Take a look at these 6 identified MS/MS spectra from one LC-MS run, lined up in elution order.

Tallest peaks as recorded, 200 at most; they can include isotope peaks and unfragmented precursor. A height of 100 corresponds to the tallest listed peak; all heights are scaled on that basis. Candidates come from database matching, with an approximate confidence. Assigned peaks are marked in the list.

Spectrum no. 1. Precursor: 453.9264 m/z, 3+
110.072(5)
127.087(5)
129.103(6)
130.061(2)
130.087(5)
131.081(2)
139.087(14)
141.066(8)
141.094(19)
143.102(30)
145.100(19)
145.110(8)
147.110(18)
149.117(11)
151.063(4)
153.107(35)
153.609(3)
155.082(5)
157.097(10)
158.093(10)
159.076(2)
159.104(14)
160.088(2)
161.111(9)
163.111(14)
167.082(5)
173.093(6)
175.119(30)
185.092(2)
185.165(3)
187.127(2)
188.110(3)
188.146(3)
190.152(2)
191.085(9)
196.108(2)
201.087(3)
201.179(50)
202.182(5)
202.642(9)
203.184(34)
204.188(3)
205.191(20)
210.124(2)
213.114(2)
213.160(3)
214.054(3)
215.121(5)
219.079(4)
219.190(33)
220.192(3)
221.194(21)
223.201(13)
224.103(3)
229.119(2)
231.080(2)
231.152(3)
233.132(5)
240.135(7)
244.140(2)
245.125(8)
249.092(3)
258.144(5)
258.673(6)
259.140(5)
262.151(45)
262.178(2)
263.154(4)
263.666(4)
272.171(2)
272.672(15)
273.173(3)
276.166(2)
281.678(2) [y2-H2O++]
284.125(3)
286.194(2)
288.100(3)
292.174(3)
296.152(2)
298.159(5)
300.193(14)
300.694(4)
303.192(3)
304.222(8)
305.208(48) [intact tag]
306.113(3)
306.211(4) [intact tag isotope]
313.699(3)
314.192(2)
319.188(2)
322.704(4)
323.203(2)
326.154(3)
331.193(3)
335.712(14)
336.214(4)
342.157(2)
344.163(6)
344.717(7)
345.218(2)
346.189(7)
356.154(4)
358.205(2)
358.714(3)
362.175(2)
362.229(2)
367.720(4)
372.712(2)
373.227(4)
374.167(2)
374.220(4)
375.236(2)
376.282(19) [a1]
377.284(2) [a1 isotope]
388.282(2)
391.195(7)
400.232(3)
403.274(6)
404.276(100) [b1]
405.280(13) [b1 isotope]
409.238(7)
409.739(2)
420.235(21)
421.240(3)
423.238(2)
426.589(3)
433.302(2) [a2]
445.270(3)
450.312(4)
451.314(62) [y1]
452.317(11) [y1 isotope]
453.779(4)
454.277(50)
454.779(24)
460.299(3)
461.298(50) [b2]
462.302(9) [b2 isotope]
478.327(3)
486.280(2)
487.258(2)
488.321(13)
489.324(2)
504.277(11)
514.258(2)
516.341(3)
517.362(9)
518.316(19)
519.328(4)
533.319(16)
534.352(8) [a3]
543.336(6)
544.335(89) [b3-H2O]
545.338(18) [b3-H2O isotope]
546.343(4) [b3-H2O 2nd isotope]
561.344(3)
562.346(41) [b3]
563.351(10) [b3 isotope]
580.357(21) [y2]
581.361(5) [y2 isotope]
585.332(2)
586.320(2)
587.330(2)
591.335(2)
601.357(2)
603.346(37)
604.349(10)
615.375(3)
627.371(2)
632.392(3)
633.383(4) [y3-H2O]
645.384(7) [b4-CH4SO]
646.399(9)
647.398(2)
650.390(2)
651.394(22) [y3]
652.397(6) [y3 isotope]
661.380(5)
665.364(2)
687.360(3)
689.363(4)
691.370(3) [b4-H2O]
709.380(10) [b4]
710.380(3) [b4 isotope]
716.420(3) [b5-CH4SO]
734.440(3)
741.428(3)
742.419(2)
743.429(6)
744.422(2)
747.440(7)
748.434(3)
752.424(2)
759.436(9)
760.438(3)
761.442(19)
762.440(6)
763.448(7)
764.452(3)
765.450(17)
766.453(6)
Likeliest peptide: [+304.2054]-VGTM[+15.9949]AEK[+304.2054] 0.99

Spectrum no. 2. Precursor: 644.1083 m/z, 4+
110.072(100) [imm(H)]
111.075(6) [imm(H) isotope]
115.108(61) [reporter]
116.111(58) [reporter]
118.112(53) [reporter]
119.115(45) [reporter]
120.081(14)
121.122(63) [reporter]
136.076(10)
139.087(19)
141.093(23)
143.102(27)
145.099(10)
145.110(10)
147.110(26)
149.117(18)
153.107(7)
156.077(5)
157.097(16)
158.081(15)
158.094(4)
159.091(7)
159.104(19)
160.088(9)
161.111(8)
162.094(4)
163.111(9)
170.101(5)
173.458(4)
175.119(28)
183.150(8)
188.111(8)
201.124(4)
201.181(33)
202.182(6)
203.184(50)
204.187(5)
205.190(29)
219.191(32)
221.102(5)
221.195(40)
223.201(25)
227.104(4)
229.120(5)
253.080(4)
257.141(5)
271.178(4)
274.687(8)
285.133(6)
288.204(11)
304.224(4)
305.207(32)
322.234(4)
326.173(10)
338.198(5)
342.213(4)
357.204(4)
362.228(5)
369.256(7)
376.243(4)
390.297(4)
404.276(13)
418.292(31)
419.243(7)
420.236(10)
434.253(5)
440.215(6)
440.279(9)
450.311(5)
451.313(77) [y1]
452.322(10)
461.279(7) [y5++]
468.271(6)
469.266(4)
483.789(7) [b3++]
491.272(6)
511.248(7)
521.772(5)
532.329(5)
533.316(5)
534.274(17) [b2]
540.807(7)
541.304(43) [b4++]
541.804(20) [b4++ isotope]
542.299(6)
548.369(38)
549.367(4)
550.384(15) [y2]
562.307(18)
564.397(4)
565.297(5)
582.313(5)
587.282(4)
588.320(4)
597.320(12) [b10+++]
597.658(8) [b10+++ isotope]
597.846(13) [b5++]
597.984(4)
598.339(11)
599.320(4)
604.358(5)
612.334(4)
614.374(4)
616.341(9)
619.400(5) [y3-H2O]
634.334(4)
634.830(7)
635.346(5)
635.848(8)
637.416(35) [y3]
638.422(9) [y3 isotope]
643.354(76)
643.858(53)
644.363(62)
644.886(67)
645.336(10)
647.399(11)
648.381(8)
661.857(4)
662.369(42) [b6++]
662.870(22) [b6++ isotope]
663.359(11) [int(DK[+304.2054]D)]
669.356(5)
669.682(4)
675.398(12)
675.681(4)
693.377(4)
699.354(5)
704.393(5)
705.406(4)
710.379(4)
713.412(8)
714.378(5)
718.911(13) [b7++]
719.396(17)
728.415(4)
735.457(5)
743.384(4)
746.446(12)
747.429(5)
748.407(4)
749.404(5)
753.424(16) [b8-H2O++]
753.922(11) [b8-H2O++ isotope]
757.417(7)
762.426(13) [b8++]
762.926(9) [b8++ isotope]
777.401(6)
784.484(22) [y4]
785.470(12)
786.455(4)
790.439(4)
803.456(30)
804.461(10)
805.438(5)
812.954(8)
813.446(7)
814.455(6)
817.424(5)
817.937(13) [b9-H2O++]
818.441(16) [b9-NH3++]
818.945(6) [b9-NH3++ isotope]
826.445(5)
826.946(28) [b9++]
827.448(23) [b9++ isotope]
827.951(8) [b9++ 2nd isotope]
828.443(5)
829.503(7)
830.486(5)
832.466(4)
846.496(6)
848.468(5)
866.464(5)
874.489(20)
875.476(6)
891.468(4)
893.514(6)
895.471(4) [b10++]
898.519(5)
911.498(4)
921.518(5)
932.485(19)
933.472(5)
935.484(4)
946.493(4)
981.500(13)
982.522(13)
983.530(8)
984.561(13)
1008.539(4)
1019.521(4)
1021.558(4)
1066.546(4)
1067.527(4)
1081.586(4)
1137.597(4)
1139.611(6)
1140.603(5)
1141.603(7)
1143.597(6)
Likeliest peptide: [+304.2054]-NDK[+304.2054]DIELSEHFSVK[+304.2054] 0.99

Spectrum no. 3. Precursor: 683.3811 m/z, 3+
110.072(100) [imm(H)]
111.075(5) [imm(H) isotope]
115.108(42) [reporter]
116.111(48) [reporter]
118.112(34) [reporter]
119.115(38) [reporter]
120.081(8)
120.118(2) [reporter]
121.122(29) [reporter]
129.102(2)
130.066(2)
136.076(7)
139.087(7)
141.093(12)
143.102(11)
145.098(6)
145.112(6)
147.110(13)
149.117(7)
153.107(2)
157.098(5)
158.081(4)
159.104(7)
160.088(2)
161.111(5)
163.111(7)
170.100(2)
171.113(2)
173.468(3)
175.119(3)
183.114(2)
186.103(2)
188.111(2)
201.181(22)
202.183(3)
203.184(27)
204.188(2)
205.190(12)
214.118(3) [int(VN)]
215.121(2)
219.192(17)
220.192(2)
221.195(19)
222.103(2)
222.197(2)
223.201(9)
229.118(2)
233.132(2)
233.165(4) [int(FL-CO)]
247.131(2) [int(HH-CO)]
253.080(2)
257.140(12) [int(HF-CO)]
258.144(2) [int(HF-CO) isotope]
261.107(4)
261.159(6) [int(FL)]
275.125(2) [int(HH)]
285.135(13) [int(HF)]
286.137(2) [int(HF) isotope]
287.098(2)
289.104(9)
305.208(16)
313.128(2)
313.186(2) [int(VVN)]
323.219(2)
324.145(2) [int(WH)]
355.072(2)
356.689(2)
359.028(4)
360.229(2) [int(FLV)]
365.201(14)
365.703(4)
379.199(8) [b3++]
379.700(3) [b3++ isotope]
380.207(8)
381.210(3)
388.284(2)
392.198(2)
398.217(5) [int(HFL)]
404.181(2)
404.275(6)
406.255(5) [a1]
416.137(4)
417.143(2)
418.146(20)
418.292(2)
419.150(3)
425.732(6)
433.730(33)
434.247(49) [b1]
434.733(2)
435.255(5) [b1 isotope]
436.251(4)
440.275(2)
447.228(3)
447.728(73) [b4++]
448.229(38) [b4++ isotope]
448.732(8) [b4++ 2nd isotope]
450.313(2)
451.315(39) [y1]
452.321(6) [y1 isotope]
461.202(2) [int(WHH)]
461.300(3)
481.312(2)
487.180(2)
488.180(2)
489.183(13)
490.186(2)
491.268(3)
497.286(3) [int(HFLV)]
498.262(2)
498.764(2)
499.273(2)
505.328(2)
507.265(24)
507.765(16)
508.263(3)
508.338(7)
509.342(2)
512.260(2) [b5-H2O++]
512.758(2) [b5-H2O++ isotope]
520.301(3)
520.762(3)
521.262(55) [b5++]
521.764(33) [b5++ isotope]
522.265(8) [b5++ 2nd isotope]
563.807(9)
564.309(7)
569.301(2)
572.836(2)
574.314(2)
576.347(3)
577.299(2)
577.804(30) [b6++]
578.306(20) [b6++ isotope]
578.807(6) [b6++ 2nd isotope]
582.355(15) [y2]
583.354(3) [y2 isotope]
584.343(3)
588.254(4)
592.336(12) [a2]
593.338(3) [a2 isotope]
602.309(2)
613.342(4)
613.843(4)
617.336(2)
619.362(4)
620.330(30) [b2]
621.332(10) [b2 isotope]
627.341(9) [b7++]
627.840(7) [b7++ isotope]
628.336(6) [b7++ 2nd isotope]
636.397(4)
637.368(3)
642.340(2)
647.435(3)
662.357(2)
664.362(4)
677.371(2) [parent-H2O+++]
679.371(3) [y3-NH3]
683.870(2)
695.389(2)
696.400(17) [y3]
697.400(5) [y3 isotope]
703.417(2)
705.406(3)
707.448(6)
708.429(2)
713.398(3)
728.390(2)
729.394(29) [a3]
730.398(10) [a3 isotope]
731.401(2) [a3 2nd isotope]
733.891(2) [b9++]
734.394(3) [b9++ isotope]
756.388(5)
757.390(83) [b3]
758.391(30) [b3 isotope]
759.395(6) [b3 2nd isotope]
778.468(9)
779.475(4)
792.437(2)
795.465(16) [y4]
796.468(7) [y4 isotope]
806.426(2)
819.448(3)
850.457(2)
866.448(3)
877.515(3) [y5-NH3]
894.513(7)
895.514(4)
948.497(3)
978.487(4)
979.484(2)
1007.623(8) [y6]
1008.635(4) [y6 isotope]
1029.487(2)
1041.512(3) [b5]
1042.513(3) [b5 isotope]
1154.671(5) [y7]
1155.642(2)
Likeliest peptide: [+304.2054]-EWHHFLVVNMK[+304.2054] 0.99

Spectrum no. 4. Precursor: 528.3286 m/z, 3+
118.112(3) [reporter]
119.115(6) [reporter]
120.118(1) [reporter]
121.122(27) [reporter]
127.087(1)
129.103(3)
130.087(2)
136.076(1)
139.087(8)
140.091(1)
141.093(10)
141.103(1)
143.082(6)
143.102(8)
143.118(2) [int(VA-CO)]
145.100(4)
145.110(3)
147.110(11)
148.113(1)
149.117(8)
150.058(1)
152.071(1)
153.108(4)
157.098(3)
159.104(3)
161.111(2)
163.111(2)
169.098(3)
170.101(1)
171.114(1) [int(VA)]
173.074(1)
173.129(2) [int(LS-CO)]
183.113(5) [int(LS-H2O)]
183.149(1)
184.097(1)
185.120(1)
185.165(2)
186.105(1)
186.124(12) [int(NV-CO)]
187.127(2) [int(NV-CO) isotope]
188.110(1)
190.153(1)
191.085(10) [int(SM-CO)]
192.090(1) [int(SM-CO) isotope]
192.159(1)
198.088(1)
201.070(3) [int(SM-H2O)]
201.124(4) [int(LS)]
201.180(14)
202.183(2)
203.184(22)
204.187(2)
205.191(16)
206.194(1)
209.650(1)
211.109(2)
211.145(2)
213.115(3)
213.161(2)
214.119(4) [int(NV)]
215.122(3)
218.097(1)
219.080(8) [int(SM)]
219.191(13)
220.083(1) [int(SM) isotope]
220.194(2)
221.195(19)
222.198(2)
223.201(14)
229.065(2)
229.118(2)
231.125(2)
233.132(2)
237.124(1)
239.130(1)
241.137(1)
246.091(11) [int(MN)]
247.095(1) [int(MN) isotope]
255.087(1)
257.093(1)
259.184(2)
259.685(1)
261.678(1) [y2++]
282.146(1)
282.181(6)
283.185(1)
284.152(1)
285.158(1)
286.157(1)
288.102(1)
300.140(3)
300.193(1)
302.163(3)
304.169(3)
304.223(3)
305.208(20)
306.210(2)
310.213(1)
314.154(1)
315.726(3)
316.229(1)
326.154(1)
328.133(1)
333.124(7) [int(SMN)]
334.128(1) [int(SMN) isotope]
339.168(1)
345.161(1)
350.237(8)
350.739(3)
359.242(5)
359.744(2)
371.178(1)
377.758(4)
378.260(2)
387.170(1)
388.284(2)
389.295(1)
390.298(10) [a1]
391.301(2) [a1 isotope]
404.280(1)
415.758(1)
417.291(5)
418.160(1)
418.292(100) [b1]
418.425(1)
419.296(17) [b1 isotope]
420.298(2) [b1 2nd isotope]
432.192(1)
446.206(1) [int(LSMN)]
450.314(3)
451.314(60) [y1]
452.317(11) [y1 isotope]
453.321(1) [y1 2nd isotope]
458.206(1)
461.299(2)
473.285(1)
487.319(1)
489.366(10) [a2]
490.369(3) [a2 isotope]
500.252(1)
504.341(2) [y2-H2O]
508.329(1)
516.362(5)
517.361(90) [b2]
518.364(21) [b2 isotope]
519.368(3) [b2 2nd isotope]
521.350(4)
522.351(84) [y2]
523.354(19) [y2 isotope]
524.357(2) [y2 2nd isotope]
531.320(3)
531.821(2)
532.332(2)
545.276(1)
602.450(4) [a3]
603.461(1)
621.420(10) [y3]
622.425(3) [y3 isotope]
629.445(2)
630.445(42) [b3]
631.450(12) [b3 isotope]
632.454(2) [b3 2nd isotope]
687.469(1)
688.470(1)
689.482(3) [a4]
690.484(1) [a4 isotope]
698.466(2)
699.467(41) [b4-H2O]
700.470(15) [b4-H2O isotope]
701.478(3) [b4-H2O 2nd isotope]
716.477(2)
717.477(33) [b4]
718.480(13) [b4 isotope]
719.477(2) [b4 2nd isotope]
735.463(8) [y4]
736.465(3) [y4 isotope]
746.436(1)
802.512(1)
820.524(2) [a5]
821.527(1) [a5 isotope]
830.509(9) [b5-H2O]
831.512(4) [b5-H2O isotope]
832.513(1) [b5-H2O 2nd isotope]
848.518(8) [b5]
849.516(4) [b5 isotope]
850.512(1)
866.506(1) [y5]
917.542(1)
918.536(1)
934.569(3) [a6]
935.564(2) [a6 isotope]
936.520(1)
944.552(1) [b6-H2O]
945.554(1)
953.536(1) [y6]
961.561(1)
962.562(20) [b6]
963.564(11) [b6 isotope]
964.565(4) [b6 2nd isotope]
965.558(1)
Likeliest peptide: [+304.2054]-LVLSMNVAK[+304.2054] 0.99

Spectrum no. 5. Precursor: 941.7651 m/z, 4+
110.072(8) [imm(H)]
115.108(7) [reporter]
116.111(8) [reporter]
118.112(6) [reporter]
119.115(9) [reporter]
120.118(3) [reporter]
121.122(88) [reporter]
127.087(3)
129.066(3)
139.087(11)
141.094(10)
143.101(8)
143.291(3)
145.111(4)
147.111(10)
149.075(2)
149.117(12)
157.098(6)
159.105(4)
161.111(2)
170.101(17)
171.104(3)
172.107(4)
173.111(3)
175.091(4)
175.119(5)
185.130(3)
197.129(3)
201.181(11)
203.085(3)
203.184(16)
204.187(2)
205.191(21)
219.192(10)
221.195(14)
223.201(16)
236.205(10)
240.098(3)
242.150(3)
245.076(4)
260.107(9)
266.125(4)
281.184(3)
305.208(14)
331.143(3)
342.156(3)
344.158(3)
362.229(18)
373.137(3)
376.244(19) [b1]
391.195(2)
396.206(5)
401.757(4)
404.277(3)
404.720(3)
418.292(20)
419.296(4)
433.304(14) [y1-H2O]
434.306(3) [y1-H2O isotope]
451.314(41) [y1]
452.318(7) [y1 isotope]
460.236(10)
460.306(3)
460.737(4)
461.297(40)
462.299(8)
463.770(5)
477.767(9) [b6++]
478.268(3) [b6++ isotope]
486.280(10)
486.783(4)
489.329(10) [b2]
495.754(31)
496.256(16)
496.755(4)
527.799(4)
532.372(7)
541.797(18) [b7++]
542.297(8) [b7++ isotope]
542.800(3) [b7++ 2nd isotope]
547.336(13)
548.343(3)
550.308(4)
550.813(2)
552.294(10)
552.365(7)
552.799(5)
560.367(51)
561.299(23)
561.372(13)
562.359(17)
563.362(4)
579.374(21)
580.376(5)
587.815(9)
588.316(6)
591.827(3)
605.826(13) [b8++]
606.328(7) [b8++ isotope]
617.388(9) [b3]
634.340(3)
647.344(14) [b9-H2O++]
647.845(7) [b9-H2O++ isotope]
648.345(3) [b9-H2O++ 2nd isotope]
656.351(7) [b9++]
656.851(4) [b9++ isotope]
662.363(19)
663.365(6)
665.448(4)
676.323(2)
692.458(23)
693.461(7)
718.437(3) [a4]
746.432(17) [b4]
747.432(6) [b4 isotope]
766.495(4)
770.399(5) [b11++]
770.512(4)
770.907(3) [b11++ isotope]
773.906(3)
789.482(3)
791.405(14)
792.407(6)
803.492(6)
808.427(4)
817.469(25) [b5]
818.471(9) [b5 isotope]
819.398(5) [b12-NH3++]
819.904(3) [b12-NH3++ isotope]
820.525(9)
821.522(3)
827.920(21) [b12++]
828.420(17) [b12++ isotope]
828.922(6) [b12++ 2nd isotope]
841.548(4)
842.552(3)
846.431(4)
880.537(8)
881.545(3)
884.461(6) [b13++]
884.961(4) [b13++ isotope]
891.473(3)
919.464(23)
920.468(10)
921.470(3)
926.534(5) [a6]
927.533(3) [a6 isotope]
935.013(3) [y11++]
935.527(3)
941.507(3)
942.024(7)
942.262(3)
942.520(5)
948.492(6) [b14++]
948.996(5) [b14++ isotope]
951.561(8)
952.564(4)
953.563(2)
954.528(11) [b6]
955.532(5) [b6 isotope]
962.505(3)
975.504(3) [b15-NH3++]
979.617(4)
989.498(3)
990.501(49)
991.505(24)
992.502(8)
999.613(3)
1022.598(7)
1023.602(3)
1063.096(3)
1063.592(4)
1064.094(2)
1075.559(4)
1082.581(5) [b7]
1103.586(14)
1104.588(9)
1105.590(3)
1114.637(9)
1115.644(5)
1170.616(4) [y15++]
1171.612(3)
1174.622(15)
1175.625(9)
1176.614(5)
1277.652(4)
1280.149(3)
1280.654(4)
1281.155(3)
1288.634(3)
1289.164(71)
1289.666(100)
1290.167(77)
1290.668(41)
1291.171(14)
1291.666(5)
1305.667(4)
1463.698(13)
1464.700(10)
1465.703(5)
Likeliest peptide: [+304.2054]-ALQEAHQQTLDDLQAEEDK[+304.2054]VNTLNK[+304.2054] 0.99

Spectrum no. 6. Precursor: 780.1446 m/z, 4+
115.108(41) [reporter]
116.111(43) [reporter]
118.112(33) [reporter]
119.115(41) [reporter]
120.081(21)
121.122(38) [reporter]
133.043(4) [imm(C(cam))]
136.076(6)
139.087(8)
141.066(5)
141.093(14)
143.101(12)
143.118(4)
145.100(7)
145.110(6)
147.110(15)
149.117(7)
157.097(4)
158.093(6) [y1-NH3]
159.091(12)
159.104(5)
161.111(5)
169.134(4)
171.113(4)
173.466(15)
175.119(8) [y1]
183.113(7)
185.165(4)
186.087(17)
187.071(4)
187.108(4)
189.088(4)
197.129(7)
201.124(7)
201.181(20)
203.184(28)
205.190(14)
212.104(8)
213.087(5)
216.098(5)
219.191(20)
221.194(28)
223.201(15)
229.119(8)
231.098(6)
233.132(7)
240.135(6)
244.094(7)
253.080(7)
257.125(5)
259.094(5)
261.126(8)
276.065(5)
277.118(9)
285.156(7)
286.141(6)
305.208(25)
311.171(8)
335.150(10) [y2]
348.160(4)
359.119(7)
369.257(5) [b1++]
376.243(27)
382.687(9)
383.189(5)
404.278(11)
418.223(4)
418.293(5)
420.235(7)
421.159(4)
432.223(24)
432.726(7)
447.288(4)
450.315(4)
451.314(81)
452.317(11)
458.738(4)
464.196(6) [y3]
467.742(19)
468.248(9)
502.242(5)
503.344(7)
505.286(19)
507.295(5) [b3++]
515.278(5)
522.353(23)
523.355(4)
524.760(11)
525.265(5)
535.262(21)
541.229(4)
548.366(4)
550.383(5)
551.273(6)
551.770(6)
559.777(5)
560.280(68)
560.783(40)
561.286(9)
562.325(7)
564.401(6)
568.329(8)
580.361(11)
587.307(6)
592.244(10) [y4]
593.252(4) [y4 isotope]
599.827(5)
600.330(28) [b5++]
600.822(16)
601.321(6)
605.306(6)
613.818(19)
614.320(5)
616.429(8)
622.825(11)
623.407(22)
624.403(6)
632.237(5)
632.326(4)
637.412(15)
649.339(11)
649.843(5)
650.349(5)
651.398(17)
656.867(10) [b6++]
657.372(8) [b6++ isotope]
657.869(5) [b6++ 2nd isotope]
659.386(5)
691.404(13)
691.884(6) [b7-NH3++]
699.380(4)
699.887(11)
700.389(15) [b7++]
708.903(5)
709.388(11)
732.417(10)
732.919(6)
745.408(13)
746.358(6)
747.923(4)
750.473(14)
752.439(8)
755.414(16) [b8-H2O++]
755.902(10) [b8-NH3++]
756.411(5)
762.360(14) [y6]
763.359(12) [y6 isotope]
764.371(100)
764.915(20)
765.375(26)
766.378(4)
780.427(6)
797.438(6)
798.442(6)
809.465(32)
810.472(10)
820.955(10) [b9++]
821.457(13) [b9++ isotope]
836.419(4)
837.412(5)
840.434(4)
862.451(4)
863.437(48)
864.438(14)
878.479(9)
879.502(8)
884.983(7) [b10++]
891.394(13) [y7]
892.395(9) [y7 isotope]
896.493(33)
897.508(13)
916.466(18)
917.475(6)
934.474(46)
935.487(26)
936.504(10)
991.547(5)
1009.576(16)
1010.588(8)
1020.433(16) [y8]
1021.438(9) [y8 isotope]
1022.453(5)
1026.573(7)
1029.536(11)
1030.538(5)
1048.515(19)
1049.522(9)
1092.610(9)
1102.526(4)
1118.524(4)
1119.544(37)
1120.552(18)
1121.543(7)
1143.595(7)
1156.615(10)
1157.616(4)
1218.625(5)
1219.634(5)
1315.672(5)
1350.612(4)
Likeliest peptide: [+304.2054]-K[+304.2054]M[+15.9949]EADLSQLQTEVEEAVQEC[+57.0215]R 0.90

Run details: Species of origin: Sus scrofa domesticus. Sample details: run type: fraction series; strain: Duroc x Landrace x Large White crossbred; material: longissimus dorsi skeletal muscle; multiplexed diets: control (1.31% lysine), lysine deficiency (0.83% lysine), lysine rescue, pooled reference; fraction: 10. The digestion used trypsin. Fragment spectra were generated by HCD and measured on Orbitrap Fusion.